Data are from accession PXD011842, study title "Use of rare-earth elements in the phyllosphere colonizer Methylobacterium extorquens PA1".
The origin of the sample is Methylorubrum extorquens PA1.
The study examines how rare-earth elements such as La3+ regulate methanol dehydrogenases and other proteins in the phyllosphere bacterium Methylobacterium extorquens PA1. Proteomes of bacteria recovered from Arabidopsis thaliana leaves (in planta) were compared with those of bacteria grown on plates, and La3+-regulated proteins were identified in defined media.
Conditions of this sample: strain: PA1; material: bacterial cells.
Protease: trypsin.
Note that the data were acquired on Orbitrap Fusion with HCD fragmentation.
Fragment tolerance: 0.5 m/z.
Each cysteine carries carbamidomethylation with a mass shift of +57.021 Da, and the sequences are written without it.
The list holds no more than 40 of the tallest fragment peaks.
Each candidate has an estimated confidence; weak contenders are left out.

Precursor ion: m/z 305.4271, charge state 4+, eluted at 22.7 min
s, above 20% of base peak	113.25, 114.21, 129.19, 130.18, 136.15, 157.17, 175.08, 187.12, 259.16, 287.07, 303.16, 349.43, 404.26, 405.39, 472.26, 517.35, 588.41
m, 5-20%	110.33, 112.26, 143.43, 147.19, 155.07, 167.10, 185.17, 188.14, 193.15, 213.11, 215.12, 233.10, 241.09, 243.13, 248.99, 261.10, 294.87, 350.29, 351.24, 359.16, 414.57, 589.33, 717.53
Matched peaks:
175.08	y1
187.12	b3^2
259.16	y4^2
294.87	y5^2
303.16	y2
359.16	y6^2
404.26	y3
405.39	y3 iso1
517.35	y4
588.41	y5
717.53	y6
Proposed peptide: LKMEEALTKR
Certainty: very strong
Modifications: none
Molecular formula: C52H95N15O16S
Theoretical neutral mass: 1217.6802 Da
Bonds covered: 7 of 9
Order not shown by the fragments: L1-M3